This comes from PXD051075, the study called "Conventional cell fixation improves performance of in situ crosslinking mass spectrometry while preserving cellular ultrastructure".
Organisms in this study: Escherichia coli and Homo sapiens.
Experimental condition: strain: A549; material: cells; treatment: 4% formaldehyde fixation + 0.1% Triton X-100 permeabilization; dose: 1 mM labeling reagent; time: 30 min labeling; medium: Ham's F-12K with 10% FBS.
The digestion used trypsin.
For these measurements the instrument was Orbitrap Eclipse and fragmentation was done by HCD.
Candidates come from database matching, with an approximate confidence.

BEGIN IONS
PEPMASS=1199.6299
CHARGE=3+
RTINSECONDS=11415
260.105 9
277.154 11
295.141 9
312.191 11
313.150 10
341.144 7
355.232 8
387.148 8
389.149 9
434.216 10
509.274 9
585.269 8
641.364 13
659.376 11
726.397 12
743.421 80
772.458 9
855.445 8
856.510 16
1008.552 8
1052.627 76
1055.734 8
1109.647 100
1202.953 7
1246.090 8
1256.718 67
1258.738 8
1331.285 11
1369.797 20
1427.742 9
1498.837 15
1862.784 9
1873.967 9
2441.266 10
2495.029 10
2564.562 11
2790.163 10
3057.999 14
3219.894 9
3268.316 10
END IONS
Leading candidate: YIAPTILTDVDPQSPVMQEEIFGPVLPIVC(cam)VR
Assignment confidence: fairly confident, 90%
Next best: n/a
Mods: carbamidomethylation on C30 | Monoisotopic mass: 3595.8670 Da | Mass error: +0.2 ppm | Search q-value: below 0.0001 | Organism: Homo sapiens | Measured neutral mass: 3595.868 Da | Residues the ladder does not order: Y1-I2, A3-I6, T8-Q13, S14-E19, P24-V25, P27-V29, C30-R32
Peak identities:
ion	m/z
y10	1109.647
y6	743.421
y9	1052.627
y11	1256.718
y12	1369.797
y7	856.510
y13	1498.837
b6-H2O	641.364
y6-NH3	726.397
b2	277.154
internal PTI	312.191
b6	659.376
internal PQS	313.150
y3	434.216
internal MQ	260.105
b7	772.458
internal MQE	389.149
internal PQS-H2O	295.141
internal PQSPV	509.274
b13	1427.742
internal PVMQE	585.269
internal QEE	387.148
internal DPQ	341.144